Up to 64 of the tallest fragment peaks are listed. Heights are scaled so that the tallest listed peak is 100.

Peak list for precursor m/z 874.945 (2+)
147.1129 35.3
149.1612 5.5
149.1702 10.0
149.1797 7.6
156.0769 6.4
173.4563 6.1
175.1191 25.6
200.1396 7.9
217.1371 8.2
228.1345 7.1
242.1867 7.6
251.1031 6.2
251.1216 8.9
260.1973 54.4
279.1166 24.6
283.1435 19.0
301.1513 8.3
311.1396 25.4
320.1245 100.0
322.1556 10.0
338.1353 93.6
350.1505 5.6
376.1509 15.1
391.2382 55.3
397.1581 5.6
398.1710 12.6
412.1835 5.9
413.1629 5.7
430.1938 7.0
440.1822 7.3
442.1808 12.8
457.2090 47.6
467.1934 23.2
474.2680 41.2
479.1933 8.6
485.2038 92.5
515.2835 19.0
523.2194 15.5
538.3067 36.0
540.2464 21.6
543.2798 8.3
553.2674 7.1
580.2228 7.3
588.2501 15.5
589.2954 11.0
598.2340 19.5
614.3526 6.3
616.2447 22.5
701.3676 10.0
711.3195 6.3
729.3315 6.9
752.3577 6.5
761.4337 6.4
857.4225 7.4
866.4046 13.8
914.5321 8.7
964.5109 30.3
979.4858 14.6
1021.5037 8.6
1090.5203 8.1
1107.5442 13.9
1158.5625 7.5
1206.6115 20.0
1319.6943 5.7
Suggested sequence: KGDEIVQLNYN(deam)AIDR
Match confidence: firm
Mods: deamidation on N11; Molecular formula: C75H121N21O27; Calculated monoisotopic mass: 1747.8741 Da; Backbone bonds with an ion: 10 of 14; Neutral mass: 1747.875 Da
Annotation: 175.12 y1, 283.14 b3-H2O, 301.15 b3, 412.18 b4-H2O, 413.16 b4-NH3, 430.19 b4, 474.27 y4, 515.28 a5, 543.28 b5, 589.30 y5, 752.36 y6, 866.40 y7, 979.49 y8, 1090.52 y9-NH3, 1107.54 y9, 1206.61 y10, 1319.69 y11

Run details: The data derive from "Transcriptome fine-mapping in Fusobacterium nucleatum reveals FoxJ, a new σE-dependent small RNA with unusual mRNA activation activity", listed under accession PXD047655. organism=Fusobacterium nucleatum subsp. nucleatum ATCC 23726. Sample conditions: strain: ATCC 23726; material: cells; genome: NZ_CP028109.1. Cleavage enzyme: trypsin. The instrument was Orbitrap Fusion, and the fragmentation method was HCD.